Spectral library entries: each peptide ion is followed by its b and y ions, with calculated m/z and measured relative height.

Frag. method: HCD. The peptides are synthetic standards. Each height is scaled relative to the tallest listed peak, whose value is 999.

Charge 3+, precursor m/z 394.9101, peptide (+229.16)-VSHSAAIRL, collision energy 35
(132.102 87) (y1);
(277.168 290) (b3(2+));
(288.203 72) (y2);
(320.684 203) (b4(2+));
(329.239 478) (b1);
(356.203 43) (b5(2+));
(391.722 58) (b6(2+));
(401.287 72) (y3);
(416.271 999) (b2);
(472.324 304) (y4);
(543.361 333) (y5);
(553.330 87) (b3);
(630.393 405) (y6)

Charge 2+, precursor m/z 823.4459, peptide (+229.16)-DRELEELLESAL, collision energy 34
(132.102 80) (y1);
(203.139 100) (y2);
(290.171 30) (y3);
(345.197 50) (b1);
(501.259 410) (b6(2+));
(557.801 539) (b7(2+));
(614.343 500) (b8(2+));
(630.341 20) (b3);
(678.864 999) (b9(2+));
(722.380 609) (b10(2+));
(743.425 10) (b4);
(757.899 190) (b11(2+));
(872.468 50) (b5);
(1001.510 130) (b6);
(1114.594 170) (b7);
(1227.678 110) (b8);
(1301.695 20) (y11);
(1356.721 100) (b9);
(1443.753 20) (b10);
(1514.790 10) (b11)

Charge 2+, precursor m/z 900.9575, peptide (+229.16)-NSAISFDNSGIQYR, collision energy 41
(175.119 619) (y1);
(338.182 170) (y2);
(344.213 559) (b1);
(431.245 679) (b2);
(466.241 120) (y3);
(502.282 999) (b3);
(579.325 60) (y4);
(615.366 599) (b4);
(636.346 150) (y5);
(702.398 320) (b5);
(723.378 120) (y6);
(837.421 859) (y7);
(849.467 60) (b6);
(952.448 70) (y8);
(964.494 260) (b7);
(1078.537 60) (b8);
(1099.517 60) (y9);
(1165.569 50) (b9);
(1186.549 160) (y10);
(1222.590 100) (b10);
(1299.633 70) (y11);
(1370.670 40) (y12);
(1457.702 50) (y13)

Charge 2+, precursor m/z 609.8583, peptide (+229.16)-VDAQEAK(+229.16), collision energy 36
(329.239 390) (b1);
(376.276 460) (y1);
(444.266 999) (b2);
(447.313 460) (y2);
(515.303 130) (b3);
(576.355 240) (y3);
(643.361 290) (b4);
(704.414 220) (y4);
(772.404 370) (b5);
(775.451 779) (y5);
(843.441 90) (b6);
(890.478 539) (y6)

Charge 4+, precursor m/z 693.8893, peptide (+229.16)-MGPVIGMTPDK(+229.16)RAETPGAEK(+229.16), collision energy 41
(361.211 420) (b1);
(365.718 116) (y5(2+));
(376.276 753) (y1);
(418.232 695) (b2);
(505.318 217) (y2);
(515.644 956) (y10(3+));
(576.355 130) (y3);
(581.333 87) (b12(3+));
(594.333 130) (y9(2+));
(614.353 999) (b4);
(620.019 87) (y13(3+));
(633.377 348) (y4);
(648.027 101) (b14(3+));
(682.707 87) (y15(3+));
(720.401 116) (y16(3+));
(727.437 319) (b5);
(730.430 680) (y5);
(772.962 420) (y10(2+));
(784.459 565) (b6);
(785.775 43) (y18(3+));
(804.782 87) (y19(3+));
(830.475 72) (y11(2+));
(831.477 203) (y6);
(879.002 261) (y12(2+));
(915.499 188) (b7);
(929.525 87) (y13(2+));
(960.520 72) (y7);
(971.536 58) (b14(2+));
(995.046 72) (y14(2+));
(1016.547 101) (b8);
(1023.556 304) (y15(2+));
(1031.557 101) (y8);
(1080.098 130) (y16(2+));
(1099.097 43) (b17(2+));
(1129.633 87) (y17(2+));
(1228.627 275) (b10)

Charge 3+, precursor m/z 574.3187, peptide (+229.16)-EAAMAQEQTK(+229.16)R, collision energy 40
(175.119 579) (y1);
(266.692 40) (y2(2+));
(359.213 340) (b1);
(381.245 410) (y4(2+));
(430.250 330) (b2);
(445.766 40) (y5(2+));
(501.287 959) (b3);
(509.796 40) (y6(2+));
(545.314 110) (y7(2+));
(610.835 110) (y8(2+));
(632.328 999) (b4);
(633.424 50) (y3);
(646.353 190) (y9(2+));
(681.872 509) (y10(2+));
(703.365 480) (b5);
(761.483 50) (y4);
(773.919 340) (b10(2+));
(831.423 210) (b6);
(890.526 60) (y5);
(960.466 170) (b7);
(1018.584 80) (y6);
(1089.621 100) (y7);
(1220.662 50) (y8)